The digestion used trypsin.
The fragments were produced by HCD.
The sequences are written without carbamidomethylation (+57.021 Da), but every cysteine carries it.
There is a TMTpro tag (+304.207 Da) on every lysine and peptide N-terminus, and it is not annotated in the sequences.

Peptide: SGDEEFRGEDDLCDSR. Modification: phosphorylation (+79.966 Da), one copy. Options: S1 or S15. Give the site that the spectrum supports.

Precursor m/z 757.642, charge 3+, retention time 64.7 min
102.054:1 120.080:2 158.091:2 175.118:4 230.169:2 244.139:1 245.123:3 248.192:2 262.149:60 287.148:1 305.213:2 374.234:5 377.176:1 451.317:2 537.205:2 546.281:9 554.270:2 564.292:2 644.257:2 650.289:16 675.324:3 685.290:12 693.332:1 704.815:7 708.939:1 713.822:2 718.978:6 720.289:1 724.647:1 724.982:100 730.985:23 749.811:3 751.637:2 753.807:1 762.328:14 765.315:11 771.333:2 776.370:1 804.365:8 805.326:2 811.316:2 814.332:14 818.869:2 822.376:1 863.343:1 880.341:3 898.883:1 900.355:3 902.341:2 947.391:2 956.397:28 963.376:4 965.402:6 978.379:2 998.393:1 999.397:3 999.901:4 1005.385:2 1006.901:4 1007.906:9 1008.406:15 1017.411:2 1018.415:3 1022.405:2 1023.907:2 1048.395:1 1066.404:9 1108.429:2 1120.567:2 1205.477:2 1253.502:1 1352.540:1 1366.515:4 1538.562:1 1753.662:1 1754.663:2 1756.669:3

Looking at y2 at 262.149, y5 at 650.289 and y13 2+ at 814.332, the match is with S1, not with S15. Site assignment: S1 (S(ph)GDEEFRGEDDLCDSR).

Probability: 99%
Fragment annotation:
724.982	precursor-H3PO4 3+
262.149	y2
956.397	b14-H3PO4 2+
650.289	y5
762.328	b11-H3PO4 2+
814.332	y13 2+
685.290	y11 2+
765.315	y6
546.281	b3-H3PO4
1066.404	y9
804.365	b5-H3PO4
704.815	b10-H3PO4 2+
175.118	y1
880.341	y7
749.811	y12 2+
675.324	b4-H3PO4
900.355	y15 2+
245.123	y2-NH3
811.316	b11 2+
805.326	y13-H2O 2+
1005.385	b14 2+
644.257	b3
554.270	b7-H3PO4 2+
120.080	Imm-F
902.341	b5
818.869	b12-H3PO4 2+
1205.477	y10-NH3
158.091	y1-NH3
305.213	whole tag
751.637	precursor-H2O 3+
537.205	y4
377.176	y3
102.054	Imm-E
244.139	y2-H2O
1352.540	y11-NH3
1048.395	y9-H2O
753.807	b10 2+
898.883	b13-H3PO4 2+